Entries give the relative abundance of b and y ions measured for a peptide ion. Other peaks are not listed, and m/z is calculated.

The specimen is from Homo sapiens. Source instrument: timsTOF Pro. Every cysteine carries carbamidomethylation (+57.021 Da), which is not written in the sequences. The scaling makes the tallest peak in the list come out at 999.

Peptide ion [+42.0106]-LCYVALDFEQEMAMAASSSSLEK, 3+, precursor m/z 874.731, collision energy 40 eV
808.405 Th / 999 "y8"
476.271 Th / 835 "y4"
737.368 Th / 796 "y7"
389.239 Th / 773 "y3"
735.334 Th / 624 "y14^2+"
563.304 Th / 585 "y5"
987.445 Th / 476 "y18^2+"
671.305 Th / 453 "y13^2+"
879.442 Th / 406 "y9"
650.336 Th / 375 "y6"

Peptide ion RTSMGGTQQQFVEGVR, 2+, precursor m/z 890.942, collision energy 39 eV
460.251 Th / 999 "y4"
706.388 Th / 871 "y6"
1191.612 Th / 871 "y10"
962.505 Th / 849 "y8"
1436.695 Th / 766 "y13"
559.320 Th / 556 "y5"
1090.564 Th / 406 "y9"
1305.655 Th / 383 "y12"
834.447 Th / 346 "y7"
1248.633 Th / 323 "y11"
1624.775 Th / 278 "y15"
691.319 Th / 225 "b7"

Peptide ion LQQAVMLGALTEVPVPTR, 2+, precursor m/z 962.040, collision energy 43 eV
671.354 Th / 999 "b6"
569.341 Th / 838 "y5"
1139.642 Th / 599 "y11"
441.246 Th / 580 "b4"
1082.620 Th / 542 "y10"
784.439 Th / 530 "b7"
373.219 Th / 411 "y3"
1011.583 Th / 388 "y9"
912.497 Th / 373 "b9"
797.452 Th / 369 "y7"
370.208 Th / 353 "b3"
540.314 Th / 346 "b5"
1025.581 Th / 319 "b10"
1255.672 Th / 315 "b12"
841.460 Th / 300 "b8"
898.499 Th / 280 "y8"
668.409 Th / 258 "y6"
1383.766 Th / 230 "y13"
1126.629 Th / 219 "b11"
1252.726 Th / 196 "y12"
1482.835 Th / 177 "y14"
1354.740 Th / 158 "b13"
1550.861 Th / 119 "b15"
242.150 Th / 46 "b2"

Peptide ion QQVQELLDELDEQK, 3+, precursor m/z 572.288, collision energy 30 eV
726.378 Th / 999 "b6"
275.171 Th / 761 "y2"
404.214 Th / 761 "y3"
613.294 Th / 723 "b5"
484.251 Th / 579 "b4"
356.193 Th / 574 "b3"
954.489 Th / 480 "b8"
989.479 Th / 480 "y8"
876.395 Th / 475 "y7"
1231.605 Th / 436 "y10"
519.241 Th / 397 "y4"
761.368 Th / 342 "y6"
632.325 Th / 210 "y5"

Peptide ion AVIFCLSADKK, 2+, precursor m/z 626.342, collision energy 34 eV
968.487 Th / 999 "y8"
821.419 Th / 667 "y7"
661.388 Th / 647 "y6"
1081.571 Th / 448 "y9"
275.208 Th / 291 "y2"
461.272 Th / 251 "y4"
548.304 Th / 228 "y5"
284.197 Th / 219 "b3"
862.449 Th / 181 "b8"
591.296 Th / 160 "b5"
390.235 Th / 158 "y3"
431.265 Th / 151 "b4"
977.476 Th / 112 "b9"
704.380 Th / 101 "b6"

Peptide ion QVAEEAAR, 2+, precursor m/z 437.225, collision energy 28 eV
646.315 Th / 999 "y6"
446.236 Th / 501 "y4"
428.214 Th / 469 "b4"
745.384 Th / 426 "y7"
317.193 Th / 383 "y3"
299.171 Th / 311 "b3"
557.257 Th / 311 "b5"
575.278 Th / 297 "y5"

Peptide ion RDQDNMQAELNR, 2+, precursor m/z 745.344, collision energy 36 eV
400.194 Th / 999 "b3"
1088.443 Th / 763 "b9"
861.425 Th / 695 "y7"
629.264 Th / 540 "b5"
975.468 Th / 540 "y8"
402.246 Th / 506 "y3"
515.221 Th / 378 "b4"
1218.553 Th / 175 "y10"
888.363 Th / 61 "b7"